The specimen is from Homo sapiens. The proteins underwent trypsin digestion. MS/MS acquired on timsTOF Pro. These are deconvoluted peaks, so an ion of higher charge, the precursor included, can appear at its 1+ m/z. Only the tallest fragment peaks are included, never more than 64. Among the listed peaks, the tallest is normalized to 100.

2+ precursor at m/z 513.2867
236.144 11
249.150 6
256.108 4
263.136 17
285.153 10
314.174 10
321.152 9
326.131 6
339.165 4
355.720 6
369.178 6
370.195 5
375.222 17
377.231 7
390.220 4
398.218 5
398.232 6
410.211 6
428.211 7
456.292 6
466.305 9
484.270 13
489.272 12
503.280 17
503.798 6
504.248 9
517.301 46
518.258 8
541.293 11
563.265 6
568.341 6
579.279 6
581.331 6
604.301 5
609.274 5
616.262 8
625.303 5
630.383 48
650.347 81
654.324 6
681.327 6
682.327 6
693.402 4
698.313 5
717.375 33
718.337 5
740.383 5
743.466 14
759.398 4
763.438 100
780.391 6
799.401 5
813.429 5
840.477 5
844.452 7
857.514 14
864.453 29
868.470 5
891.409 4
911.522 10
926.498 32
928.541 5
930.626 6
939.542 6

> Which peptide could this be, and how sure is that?
VYIFQEVK
Certainty: very strong

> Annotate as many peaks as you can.
* 263.14 = b2
* 375.22 = y3
* 503.28 = y4
* 518.26 = int. IFQE
* 650.35 = y5
* 763.44 = y6
* 780.39 = b6
* 926.50 = y7

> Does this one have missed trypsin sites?
No.

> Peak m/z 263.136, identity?
m/z 263.136 corresponds to b2, i.e. the first 2 residues (VY), charge 1+.

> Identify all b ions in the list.
b2 and b6.